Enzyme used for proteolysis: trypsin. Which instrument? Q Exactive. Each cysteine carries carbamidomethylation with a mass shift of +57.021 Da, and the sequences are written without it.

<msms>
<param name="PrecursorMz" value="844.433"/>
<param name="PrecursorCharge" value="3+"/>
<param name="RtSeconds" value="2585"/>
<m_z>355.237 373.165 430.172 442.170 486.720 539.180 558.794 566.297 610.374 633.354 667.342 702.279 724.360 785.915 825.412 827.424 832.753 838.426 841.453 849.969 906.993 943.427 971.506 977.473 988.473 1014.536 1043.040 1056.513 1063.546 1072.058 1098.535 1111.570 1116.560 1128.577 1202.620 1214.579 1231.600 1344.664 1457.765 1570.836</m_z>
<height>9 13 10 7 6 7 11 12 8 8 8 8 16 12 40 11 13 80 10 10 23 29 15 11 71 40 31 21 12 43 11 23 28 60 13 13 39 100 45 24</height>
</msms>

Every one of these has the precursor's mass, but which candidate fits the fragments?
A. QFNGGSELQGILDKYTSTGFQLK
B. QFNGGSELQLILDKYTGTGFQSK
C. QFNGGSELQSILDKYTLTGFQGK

The answer is QFNGGSELQLILDKYTGTGFQSK, option B. Matched b and y ions stand at 6 for A, 16 for B and 6 for C.

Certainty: 99%
Ions assigned:
- y12, 1344.664
- precursor-H2O³⁺, 838.426
- y9, 988.473
- y21²⁺, 1128.577
- y13, 1457.765
- y18²⁺, 1014.536
- y8, 825.412
- y11, 1231.600
- y19²⁺, 1043.040
- b9-H2O, 943.427
- y10, 1116.560
- y14, 1570.836
- b10-H2O, 1056.513
- y7, 724.360
- y11-NH3, 1214.579
- y5, 566.297
- y14²⁺, 785.915
- y10²⁺, 558.794
- y15-NH3²⁺, 841.453
- b4-NH3, 430.172
- y15²⁺, 849.969
- y6, 667.342
- b7-H2O, 702.279